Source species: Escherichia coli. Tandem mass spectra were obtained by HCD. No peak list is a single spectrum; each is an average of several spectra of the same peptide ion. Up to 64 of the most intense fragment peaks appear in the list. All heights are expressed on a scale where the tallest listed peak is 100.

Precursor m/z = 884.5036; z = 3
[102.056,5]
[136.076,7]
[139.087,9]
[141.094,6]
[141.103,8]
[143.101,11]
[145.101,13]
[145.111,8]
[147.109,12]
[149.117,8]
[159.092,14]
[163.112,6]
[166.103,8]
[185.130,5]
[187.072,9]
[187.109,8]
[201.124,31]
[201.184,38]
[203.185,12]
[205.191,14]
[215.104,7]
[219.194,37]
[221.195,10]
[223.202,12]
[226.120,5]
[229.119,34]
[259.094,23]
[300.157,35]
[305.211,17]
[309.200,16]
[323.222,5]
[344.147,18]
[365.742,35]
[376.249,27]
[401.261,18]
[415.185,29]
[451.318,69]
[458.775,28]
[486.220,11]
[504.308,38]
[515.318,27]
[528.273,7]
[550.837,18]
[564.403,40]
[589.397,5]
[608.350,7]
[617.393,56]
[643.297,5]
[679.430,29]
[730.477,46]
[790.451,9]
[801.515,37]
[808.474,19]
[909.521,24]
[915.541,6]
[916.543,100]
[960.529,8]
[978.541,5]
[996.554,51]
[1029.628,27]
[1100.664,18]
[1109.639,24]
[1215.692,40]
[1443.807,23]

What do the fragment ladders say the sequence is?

The precursor has m/z 884.5036 and charge 3+, which gives a neutral mass of 2650.489 Da.

Start at 19.018 (water plus a proton) and follow the y series from the C-terminus:
y1 451.318: +432.300 = K(+304.21)
y2 564.403: +113.085 = L/I
y3 679.430: +115.027 = D
y4 808.474: +129.044 = E
y5 909.521: +101.047 = T
y6 996.554: +87.033 = S
y7 1109.639: +113.085 = L/I
Last y -> MH+ (whole peptide): 1541.86 = an unresolved gap

b series, read from the N-terminus, beginning at a proton (1.007):
b1 376.249: +375.242 = A with the terminal +304.21
b2 504.308: +128.059 = Q
b3 617.393: +113.085 = L/I
b4 730.477: +113.084 = L/I
b5 801.515: +71.038 = A
b6 916.543: +115.028 = D
b7 1029.628: +113.085 = L/I
b8 1100.664: +71.036 = A
b9 1215.692: +115.028 = D
b11 1443.807: +228.115 = a gap, perhaps D + L/I, or E + V

Joining the ladders at b 1443.807 and y 1109.639: 99.06 = V

These steps get as far as (itraq8)-AQLLADLAD[gap 228.115]VLSTEDLK(itraq8), leaving the gaps open. Each L may be isoleucine.

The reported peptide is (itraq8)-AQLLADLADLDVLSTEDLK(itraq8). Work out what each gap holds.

Gap 228.115 -> LD (228.111)
The whole peptide comes to 2650.489 Da, against 2650.489 measured.

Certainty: almost certain
Matched peaks: 102.056 (Imm-E); 185.130 (LA internal); 187.072 (AD internal); 187.109 (DV-CO internal); 201.124 (LS internal); 215.104 (DV internal); 229.119 (DL internal); 300.157 (LAD internal); 305.211 (intact tag); 344.147 (DLD internal); 376.249 (b1); 415.185 (DLAD internal); 451.318 (y1); 504.308 (b2); 564.403 (y2); 589.397 (a3); 617.393 (b3); 679.430 (y3); 730.477 (b4); 801.515 (b5); 808.474 (y4); 909.521 (y5); 916.543 (b6); 978.541 (y6-H2O); 996.554 (y6); 1029.628 (b7); 1100.664 (b8); 1109.639 (y7); 1215.692 (b9); 1443.807 (b11)